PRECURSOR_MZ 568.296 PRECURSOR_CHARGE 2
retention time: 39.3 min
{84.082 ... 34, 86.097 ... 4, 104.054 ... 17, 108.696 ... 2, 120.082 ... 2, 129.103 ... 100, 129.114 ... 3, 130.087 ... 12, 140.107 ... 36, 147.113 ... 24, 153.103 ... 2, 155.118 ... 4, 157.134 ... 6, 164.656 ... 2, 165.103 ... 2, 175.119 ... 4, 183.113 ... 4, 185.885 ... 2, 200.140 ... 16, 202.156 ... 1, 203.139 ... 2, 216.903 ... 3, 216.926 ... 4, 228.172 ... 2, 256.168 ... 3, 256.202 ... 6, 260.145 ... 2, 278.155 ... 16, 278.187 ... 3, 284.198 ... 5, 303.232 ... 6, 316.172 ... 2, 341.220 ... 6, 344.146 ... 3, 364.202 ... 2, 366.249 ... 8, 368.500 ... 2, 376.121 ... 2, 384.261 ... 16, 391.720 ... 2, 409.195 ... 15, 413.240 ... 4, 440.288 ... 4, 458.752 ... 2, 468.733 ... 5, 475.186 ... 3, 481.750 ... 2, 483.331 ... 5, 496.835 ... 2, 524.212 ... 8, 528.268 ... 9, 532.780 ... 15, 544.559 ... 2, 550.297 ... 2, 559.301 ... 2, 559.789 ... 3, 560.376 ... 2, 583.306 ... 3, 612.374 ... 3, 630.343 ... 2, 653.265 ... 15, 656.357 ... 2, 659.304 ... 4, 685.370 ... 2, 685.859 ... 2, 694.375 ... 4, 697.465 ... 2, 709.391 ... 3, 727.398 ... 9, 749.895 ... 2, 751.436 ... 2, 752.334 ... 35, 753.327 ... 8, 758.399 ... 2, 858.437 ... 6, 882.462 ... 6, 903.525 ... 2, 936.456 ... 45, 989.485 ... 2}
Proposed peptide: AKK(+56.03)VEDMMK
Chance of being right: 0.90
Runners-up: none in contention
Modifications: propionylation on K3; Calculated mass: 1134.5777 Da; Matched intensity: 72%; Source protein: Elongation factor 2 (EEF2, P13639); Taxon: Homo sapiens; Neutral mass: 1134.577 Da; Order taken from the database: none
Ion assignments: 84.082 is imm. K-17 | 104.054 is imm. M | 129.103 is y1-18 | 130.087 is y1-17 | 147.113 is y1 | 183.113 is b2-17 | 200.140 is b2 | 256.202 is int(K(+56.03)V-28) | 260.145 is y2-18 | 278.155 is y2 | 284.198 is int(K(+56.03)V) | 344.146 is int(VED) | 364.202 is b6(2+) | 366.249 is b3-18 | 376.121 is int(EDM) | 384.261 is b3 | 409.195 is y3 | 413.240 is int(K(+56.03)VE) | 468.733 is y7(2+) | 475.186 is int(VEDM) | 483.331 is b4 | 528.268 is int(K(+56.03)VED) | 532.780 is y8(2+) | 559.789 is precursor-17(2+) | 612.374 is b5 | 653.265 is y5 | 709.391 is b6-18 | 727.398 is b6 | 752.334 is y6 | 858.437 is b7 | 936.456 is y7 | 989.485 is b8

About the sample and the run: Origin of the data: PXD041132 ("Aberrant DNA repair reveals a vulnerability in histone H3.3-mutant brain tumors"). The sample is from Homo sapiens. Conditions of this sample: strain: U2OS; material: cells (histone gel bands from total extract). The peptides come from proteins digested with trypsin. Instrument: Q Exactive HF; fragmentation: HCD.